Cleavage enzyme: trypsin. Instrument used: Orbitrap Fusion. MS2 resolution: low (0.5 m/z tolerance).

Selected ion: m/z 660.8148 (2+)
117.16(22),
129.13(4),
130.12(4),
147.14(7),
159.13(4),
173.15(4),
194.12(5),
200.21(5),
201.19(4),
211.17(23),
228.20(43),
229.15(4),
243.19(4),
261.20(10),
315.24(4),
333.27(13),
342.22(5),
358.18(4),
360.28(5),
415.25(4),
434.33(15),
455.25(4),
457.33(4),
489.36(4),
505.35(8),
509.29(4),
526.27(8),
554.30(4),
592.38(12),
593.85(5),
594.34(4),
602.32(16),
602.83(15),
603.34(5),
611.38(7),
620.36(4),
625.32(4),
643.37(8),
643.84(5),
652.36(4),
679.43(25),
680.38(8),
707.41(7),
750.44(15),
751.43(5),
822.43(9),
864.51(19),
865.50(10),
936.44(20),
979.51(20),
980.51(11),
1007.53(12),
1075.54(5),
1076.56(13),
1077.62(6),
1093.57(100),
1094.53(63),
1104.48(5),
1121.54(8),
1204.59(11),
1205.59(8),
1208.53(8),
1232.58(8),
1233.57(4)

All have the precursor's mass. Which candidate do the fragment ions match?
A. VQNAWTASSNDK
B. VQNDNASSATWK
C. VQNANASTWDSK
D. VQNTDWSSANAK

B

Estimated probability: 99%
Interpreted peaks: y1-H2O (129.13); y1 (147.14); imm(W) (159.13); a2 (200.21); b2-NH3 (211.17); b2 (228.20); y2-H2O (315.24); y2 (333.27); b3 (342.22); y3 (434.33); b4 (457.33); y4 (505.35); b5-NH3 (554.30); y5 (592.38); y11-H2O++ (602.32); y11++ (611.38); b6-NH3 (625.32); y6 (679.43); y6 M+1 (680.38); y7 (750.44); y7 M+1 (751.43); y8 (864.51); y8 M+1 (865.50); y9 (979.51); y9 M+1 (980.51); y10-H2O (1075.54); y10-NH3 (1076.56); y10-NH3 M+1 (1077.62); y10 (1093.57); y10 M+1 (1094.53); y11-NH3 (1204.59); y11-NH3 M+1 (1205.59)